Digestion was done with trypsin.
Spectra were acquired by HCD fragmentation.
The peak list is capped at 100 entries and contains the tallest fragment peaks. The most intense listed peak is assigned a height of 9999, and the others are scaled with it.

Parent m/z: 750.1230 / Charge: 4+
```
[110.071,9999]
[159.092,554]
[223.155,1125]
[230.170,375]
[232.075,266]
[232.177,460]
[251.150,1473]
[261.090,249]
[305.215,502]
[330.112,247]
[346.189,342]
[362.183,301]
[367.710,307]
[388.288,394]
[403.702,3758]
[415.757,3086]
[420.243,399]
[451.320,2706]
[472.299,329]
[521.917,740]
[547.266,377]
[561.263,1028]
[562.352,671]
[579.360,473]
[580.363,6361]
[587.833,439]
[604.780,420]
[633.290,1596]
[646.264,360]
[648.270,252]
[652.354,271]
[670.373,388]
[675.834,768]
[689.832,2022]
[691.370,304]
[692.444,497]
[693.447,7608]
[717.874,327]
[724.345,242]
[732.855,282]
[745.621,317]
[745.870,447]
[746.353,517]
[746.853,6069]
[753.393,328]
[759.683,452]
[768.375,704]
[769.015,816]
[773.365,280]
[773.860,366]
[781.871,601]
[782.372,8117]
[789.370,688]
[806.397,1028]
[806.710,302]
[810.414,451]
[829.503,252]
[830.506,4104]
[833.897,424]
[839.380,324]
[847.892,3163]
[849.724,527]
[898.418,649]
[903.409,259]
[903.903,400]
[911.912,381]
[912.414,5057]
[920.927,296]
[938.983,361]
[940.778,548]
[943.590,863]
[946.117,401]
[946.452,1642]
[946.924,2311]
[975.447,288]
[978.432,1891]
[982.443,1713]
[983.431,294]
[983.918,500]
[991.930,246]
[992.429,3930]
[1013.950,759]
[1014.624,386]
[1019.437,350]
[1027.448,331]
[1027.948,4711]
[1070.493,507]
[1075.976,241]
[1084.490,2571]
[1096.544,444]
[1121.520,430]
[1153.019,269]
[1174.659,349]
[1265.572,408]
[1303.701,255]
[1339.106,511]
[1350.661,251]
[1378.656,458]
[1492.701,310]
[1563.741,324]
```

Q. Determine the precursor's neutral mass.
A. It is 2996.463 Da, since (m/z − 1.00728) × 4 gives that value.

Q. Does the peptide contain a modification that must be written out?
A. Yes. To be listed: a TMTpro tag on the N-terminus, carbamidomethylation on C14 and a TMTpro tag on K20.

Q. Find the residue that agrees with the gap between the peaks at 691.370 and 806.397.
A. Gap: 115.027 | Match: aspartate (D) | Residue mass: 115.027

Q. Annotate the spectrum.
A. 451.320 [y1 +K(tmtpro)] | 580.363 [y2 +E] | 693.447 [y3 +L] | 830.506 [y4 +H] | 415.757 [y4++] | 943.590 [y5 +L] | 472.299 [y5++] | 1014.624 [y6 +A] | 1174.659 [y7 +C(cam)] | 587.833 [y7++] | 1303.701 [y8 +E] | 652.354 [y8++] | 717.874 [y9++ +M] | 753.393 [y10++ +A] | 810.414 [y11++ +N] | 938.983 [y14++ +SGL] | 1096.544 [y16++ +WE] | 420.243 [b1 +(tmtpro)-D] | 691.370 [b3 +RD] | 346.189 [b3++] | 806.397 [b4 +D] | 403.702 [b4++] | 1121.520 [b6 +WE] | 561.263 [b6++] | 604.780 [b7++ +S] | 1265.572 [b8 +G] | 633.290 [b8++] | 1378.656 [b9 +L] | 689.832 [b9++] | 1492.701 [b10 +N] | 746.853 [b10++] | 1563.741 [b11 +A] | 782.372 [b11++] | 847.892 [b12++ +M] | 912.414 [b13++ +E] | 992.429 [b14++ +C(cam)] | 1027.948 [b15++ +A] | 1084.490 [b16++ +L] | 1153.019 [b17++ +H] | 769.015 [b17+++] | 806.710 [b18+++ +L] | 849.724 [b19+++ +E] | 562.352 [y2-H2O] | 789.370 [b4-NH3] | 975.447 [b5-NH3] | 773.365 [b11-H2O++] | 773.860 [b11-NH3++] | 839.380 [b12-NH3++] | 903.409 [b13-H2O++] | 903.903 [b13-NH3++] | 983.431 [b14-H2O++] | 983.918 [b14-NH3++] | 1019.437 [b15-NH3++] | 1075.976 [b16-NH3++] | 1350.661 [a9] | 745.621 [prec-H2O++++] | 745.870 [prec-NH3++++] | 223.155 [int. LH-CO] | 232.075 [int. C(cam)A] | 251.150 [int. LH] | 261.090 [int. ME] | 110.071 [imm H] | 159.092 [imm W] | 305.215 [intact tag]

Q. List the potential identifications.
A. (tmtpro)-DRDDWESGLNAMEC(cam)ALHLEK(tmtpro)
Confidence: 0.99

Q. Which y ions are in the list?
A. y1, y2, y3, y4, y5, y6, y7, y8, y9, y10, y11, y14 and y16.

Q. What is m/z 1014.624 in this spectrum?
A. The identity of the m/z 1014.624 peak is y6: the last 6 residues (ALHLEK), charge 1+.